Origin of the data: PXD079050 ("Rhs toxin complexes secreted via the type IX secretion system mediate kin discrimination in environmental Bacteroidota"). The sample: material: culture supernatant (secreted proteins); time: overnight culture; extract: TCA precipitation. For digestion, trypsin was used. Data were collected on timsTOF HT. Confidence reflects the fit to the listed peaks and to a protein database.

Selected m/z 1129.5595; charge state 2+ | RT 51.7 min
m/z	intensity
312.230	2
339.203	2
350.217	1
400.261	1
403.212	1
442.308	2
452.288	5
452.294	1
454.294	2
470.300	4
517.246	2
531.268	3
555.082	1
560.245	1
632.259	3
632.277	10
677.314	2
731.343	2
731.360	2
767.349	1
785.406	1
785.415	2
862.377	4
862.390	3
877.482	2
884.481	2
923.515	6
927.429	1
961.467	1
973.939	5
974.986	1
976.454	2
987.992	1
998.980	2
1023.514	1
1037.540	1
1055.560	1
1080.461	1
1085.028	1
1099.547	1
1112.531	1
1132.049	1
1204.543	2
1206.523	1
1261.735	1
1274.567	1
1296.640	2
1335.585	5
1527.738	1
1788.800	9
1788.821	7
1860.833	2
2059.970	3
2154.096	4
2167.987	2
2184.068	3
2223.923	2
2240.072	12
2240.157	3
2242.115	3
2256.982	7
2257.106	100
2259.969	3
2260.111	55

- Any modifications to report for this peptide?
  No, nothing to report.

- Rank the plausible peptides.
  VVISAPENIMNEVMVDNNGGR
ID confidence: very high, 99%

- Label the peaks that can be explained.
  403.212 y4, 517.246 y5, 632.277 y6, 731.343 y7, 862.377 y8, 961.467 y9, 1204.543 y11, 1335.585 y12, 1788.800 y16, 973.939 y18^2, 2059.970 y19, 312.230 b3, 470.300 b5, 923.515 b9, 1527.738 b14, 452.288 b5-H2O, 1037.540 b10-NH3

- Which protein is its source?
  DUF2807 domain-containing protein (D1632_05045, A0A3M7LC19), residues 74 to 94; number of other genes with the same peptide: 1.

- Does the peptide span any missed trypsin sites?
  Zero.

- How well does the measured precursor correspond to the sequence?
  Theoretical m/z = 1129.5488, thus error = +9.4 ppm.